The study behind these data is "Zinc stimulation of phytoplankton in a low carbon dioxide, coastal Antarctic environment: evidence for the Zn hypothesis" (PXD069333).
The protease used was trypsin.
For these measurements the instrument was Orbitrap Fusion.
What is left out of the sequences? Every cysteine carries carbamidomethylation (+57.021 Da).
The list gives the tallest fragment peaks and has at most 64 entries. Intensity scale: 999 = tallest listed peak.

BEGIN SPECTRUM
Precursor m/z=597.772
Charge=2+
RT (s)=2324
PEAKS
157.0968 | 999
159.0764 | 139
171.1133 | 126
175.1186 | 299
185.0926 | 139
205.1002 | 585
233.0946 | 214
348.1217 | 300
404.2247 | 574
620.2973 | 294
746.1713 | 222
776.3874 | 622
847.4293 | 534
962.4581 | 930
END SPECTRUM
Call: TMDAGVTDAASR
Match confidence: probable
Formula: C46H79N15O20S | Theoretical neutral mass: 1193.5347 Da | Intensity explained: 92% | Cleavages seen: 6 of 11 | Measured neutral mass: 1193.529 Da | Residues whose order the peaks leave open: T1-M2, G5-V6, T7-D8, A9-S11
Annotation: 157.0968 int GV, 159.0764 int AS, 175.1186 y1, 205.1002 a2, 233.0946 b2, 348.1217 b3, 404.2247 y4, 620.2973 y6, 776.3874 y8, 847.4293 y9, 962.4581 y10